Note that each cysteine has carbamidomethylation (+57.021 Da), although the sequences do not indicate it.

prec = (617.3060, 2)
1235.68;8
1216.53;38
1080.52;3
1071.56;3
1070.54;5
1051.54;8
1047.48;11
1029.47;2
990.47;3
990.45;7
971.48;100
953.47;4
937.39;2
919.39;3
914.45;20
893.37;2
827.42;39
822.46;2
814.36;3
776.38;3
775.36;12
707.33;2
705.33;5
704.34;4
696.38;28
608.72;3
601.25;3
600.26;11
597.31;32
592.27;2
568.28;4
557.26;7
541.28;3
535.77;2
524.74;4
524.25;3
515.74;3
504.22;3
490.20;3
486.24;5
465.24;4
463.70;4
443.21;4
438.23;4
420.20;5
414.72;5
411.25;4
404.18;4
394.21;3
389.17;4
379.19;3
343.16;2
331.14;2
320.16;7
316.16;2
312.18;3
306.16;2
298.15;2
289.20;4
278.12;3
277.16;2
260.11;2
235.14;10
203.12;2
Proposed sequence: YVGSMVADVHR [almost certain, 99%]
Theoretical neutral mass: 1232.5972 Da | Precursor error: +0.2 ppm | Matched intensity: 53% | Bond coverage: 8 of 10 | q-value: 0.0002 | Order not shown by the fragments: A7-D8, H10-R11
What each peak is: a2 235.14; y2 312.18; b3 320.16; y3-NH3 394.21; y3 411.25; y9++ 486.24; y10++ 535.77; y5 597.31; y6 696.38; y7 827.42; y8 914.45; y9-H2O 953.47; y9 971.48; y10 1070.54

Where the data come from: Sample origin: Homo sapiens. enzyme=trypsin. MS/MS acquired on timsTOF Pro. These are deconvoluted peaks, so an ion of higher charge, the precursor included, can appear at its 1+ m/z.